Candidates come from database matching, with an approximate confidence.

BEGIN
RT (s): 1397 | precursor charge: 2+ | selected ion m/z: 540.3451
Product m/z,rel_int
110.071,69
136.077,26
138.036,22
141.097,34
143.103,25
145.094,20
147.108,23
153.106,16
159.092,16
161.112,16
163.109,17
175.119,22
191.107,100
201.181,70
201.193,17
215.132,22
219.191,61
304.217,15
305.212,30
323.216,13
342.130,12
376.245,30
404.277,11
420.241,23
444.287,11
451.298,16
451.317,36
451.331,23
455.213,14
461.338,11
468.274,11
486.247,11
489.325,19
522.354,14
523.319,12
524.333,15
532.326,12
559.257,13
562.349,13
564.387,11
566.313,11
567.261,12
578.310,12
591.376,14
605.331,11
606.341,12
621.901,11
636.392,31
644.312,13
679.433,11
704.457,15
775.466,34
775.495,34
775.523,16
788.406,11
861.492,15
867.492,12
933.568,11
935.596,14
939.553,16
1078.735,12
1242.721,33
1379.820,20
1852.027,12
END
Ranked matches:
* [iTRAQ8plex]-AIFLGVR | 85%
Modifications: an iTRAQ 8-plex tag on the N-terminus | Calculated mass: 1078.6806 Da | Bond coverage: 4 of 6 | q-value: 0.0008 | Precursor neutral mass: 1078.676 Da
Labelled peaks: 175.119: y1; 444.287: y4; 704.457: y6; 376.245: b1; 489.325: b2; 636.392: b3; 461.338: a2

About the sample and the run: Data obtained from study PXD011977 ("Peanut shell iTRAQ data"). Sampled organism(s): Arachis hypogaea. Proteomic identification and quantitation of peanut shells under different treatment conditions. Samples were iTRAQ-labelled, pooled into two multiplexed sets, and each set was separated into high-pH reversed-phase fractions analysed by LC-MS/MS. Experimental condition: run type: fraction series; material: shell; extract: high-pH reversed-phase peptide fraction; itraq channels: mixed treatment conditions. Proteins were cut into peptides with trypsin. The data come from TripleTOF 5600.